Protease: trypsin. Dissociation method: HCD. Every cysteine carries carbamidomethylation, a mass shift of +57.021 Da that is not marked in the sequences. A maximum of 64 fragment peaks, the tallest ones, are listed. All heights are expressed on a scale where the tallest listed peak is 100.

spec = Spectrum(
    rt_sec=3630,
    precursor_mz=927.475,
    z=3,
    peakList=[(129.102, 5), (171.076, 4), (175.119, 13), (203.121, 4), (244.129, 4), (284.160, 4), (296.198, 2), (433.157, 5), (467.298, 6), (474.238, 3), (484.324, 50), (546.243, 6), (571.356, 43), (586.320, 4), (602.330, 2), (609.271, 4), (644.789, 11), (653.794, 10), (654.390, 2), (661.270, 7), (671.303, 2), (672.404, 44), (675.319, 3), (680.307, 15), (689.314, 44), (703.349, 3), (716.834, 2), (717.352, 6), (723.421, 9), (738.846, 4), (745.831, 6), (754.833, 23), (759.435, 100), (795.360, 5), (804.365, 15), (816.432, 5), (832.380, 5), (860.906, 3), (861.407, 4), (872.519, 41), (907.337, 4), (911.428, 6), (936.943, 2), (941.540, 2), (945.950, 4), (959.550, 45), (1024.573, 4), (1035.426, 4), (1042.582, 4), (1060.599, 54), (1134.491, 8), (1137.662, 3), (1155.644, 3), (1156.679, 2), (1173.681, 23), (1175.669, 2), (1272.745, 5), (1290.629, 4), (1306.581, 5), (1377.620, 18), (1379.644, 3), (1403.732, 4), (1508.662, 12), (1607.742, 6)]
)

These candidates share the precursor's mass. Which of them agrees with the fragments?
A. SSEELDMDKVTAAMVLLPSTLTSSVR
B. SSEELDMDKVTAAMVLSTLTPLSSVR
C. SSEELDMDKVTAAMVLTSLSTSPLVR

The answer is C, SSEELDMDKVTAAMVLTSLSTSPLVR. Matching the b and y ions to the spectrum gives 19 for A, 21 for B and 26 for C.

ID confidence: 99%
Fragment matches: {"175.12": "y1", "484.32": "y4", "571.36": "y5", "672.40": "y6", "759.44": "y7", "872.52": "y8", "959.55": "y9", "1060.60": "y10", "1173.68": "y11", "1272.75": "y12", "433.16": "b4", "546.24": "b5", "661.27": "b6", "907.34": "b8", "1035.43": "b9", "1134.49": "b10", "1306.58": "b12", "653.79": "b12²⁺", "1377.62": "b13", "689.31": "b13²⁺", "1508.66": "b14", "754.83": "b14²⁺", "1607.74": "b15", "804.37": "b15²⁺", "860.91": "b16²⁺", "911.43": "b17²⁺", "467.30": "y4-NH3", "654.39": "y6-H2O", "941.54": "y9-H2O", "1042.58": "y10-H2O", "609.27": "b11-H2O²⁺", "644.79": "b12-H2O²⁺", "680.31": "b13-H2O²⁺", "745.83": "b14-H2O²⁺", "795.36": "b15-H2O²⁺", "945.95": "b18-H2O²⁺", "244.13": "int DK", "474.24": "int MDKV", "861.41": "b16²⁺ isotope"}